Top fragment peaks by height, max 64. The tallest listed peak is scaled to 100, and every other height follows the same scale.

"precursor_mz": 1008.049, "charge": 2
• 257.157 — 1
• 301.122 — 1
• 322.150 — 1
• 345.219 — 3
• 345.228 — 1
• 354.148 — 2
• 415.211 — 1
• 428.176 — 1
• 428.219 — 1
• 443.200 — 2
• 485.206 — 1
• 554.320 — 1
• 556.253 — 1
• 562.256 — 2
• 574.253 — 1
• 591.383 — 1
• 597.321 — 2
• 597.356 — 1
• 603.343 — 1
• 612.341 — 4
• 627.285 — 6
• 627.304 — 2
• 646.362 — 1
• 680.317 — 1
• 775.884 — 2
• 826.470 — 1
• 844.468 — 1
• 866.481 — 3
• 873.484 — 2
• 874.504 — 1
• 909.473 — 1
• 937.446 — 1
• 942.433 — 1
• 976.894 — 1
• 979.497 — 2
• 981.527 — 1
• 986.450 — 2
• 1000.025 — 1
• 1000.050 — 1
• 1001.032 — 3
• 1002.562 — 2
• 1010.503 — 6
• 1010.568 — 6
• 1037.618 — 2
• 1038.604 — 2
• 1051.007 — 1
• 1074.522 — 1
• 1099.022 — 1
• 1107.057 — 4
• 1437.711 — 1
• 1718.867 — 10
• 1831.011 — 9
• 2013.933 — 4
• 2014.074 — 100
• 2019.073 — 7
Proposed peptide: SPHYAAPIAAPITLPAEAPK
Match confidence: strong
Next best: none close
Modified residues: none
Molecular formula: C94H147N23O26
Bond coverage: 9 of 19
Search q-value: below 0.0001
Taxon: Caulobacter vibrioides
Residues the ladder does not order: S1-P2, P7-A9, P11-I12, T13-L14, P15-K20
Fragment annotation:
* 322.15 = b3
* 485.21 = b4
* 554.32 = y11^2
* 556.25 = b5
* 612.34 = y6
* 627.29 = b6
* 826.47 = y8
* 979.50 = b10
* 1831.01 = y18

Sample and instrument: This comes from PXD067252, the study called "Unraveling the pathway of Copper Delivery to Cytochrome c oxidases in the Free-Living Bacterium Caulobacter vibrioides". Sampled organism(s): Caulobacter vibrioides NA1000. Sample details: strain: NA1000; material: whole cells. The proteins underwent trypsin digestion. Data acquired on timsTOF Pro.